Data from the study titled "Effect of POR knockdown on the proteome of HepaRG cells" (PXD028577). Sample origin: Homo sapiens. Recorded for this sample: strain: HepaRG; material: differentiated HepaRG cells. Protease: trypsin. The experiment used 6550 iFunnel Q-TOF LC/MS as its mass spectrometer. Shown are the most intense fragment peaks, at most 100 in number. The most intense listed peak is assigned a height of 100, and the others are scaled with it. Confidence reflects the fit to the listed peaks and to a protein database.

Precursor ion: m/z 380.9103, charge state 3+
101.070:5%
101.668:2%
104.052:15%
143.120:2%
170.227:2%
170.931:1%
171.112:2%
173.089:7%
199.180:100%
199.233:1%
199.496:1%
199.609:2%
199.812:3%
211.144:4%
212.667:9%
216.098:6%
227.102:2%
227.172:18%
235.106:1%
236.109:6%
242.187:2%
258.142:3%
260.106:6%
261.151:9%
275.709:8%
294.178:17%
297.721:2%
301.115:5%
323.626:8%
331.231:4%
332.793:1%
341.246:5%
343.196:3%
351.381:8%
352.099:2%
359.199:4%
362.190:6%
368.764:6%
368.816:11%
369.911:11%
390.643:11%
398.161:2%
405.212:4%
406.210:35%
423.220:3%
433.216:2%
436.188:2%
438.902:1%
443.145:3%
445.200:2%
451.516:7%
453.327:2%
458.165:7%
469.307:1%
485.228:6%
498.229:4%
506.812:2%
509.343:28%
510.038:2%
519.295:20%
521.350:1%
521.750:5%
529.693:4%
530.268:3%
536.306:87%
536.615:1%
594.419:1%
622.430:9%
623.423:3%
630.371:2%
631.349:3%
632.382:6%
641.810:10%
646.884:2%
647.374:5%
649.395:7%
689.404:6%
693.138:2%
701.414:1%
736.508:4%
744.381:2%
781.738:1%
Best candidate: KPIIGILMQK
Probability: 0.99
Modified residues: none | Monoisotopic mass: 1139.7100 Da | Mass error: -0.8 ppm | Protein: Gamma-glutamyl hydrolase (GGH, Q92820) | Position in protein: 33-42 | Protein's organism: Homo sapiens | Neutral mass: 1139.709 Da
Assignments:
406.210,y3
519.295,y4
632.382,y5
689.404,y6
506.812,y9^2+
509.343,b5
622.430,b6
258.142,y2-NH3
101.070,imm. Q
104.052,imm. M